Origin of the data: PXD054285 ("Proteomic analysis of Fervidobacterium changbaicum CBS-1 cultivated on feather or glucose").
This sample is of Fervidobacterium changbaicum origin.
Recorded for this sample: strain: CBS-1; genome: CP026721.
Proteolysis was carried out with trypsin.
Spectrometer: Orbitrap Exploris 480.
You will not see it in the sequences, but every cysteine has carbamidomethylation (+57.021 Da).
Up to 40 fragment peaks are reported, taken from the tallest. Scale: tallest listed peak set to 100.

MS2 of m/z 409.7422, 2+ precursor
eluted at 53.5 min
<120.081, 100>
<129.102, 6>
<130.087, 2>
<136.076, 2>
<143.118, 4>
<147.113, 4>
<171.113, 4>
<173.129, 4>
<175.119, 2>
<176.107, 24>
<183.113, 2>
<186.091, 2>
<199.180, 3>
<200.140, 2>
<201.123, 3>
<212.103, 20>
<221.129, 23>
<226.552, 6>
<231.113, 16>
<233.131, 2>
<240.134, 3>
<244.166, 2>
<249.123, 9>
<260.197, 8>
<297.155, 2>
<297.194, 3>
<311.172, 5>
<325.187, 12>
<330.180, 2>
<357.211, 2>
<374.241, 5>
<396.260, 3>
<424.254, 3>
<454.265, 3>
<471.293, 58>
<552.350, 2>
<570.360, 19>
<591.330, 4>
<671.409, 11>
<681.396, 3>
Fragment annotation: y1 = 147.113; y2 = 260.197; y3 = 374.241; y4 = 471.293; y5 = 570.360; y6 = 671.409; b2 = 249.123; y1-H2O = 129.102; y1-NH3 = 130.087; y3-NH3 = 357.211; y4-NH3 = 454.265; b2-H2O = 231.113; b3-H2O = 330.180; a2 = 221.129; int TV-CO = 173.129; int TV-H2O = 183.113; int TV = 201.123; int PN = 212.103; int VPN = 311.172; int PNI = 325.187; int VPNI = 424.254; immonium F = 120.081
Possible sequences: {"FTVPNIK": "99%"}
Modified residues: none; Elemental formula: C39H63N9O10; Precursor error: +0.1 ppm; Intensity explained: 81%; Backbone bonds with an ion: 6 of 6; Protein's organism: Fervidobacterium changbaicum; Observed mass: 817.470 Da; Order not fixed by the main ion series: none